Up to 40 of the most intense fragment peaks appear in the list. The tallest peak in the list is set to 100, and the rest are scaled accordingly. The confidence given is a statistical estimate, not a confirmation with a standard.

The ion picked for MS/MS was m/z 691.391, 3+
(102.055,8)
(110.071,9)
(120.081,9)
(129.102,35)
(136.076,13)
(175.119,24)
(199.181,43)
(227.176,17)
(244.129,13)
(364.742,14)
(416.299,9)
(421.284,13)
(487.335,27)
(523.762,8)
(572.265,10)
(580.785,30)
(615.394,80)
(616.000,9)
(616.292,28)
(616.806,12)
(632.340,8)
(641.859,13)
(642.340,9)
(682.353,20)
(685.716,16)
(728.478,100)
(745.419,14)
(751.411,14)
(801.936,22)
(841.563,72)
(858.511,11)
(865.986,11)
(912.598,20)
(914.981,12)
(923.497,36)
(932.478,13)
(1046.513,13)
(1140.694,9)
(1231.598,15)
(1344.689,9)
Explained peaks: y1 = 175.119, y3 = 416.299, y4 = 487.335, y5 = 615.394, y6 = 728.478, y6++ = 364.742, y7 = 841.563, y7++ = 421.284, y8 = 912.598, y10 = 1140.694, y13++ = 751.411, y14++ = 801.936, y15++ = 865.986, y16++ = 923.497, y16+++ = 616.000, b2 = 227.176, b8 = 932.478, b9 = 1046.513, b9++ = 523.762, b10++ = 580.785, b11 = 1231.598, b12 = 1344.689, y16-NH3++ = 914.981, b10-NH3++ = 572.265, a2 = 199.181, p-NH3+++ = 685.716, int(DK) = 244.129, imm(E) = 102.055
Interpretation: LLDKTTMENNALIQALKR 0.99
PTMs: none | Theoretical neutral mass: 2071.1460 Da | Bonds covered: 13 of 17

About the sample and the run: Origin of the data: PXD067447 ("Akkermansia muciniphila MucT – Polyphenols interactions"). The sample analysed here came from Akkermansia muciniphila ATCC BAA-835. Sample details: strain: MucT (ATCC BAA-835); material: cells; medium: basal medium; treatment: vehicle control; time: 12 h. Digestion protease: trypsin. Acquisition details: instrument Orbitrap Exploris 480, fragmentation HCD.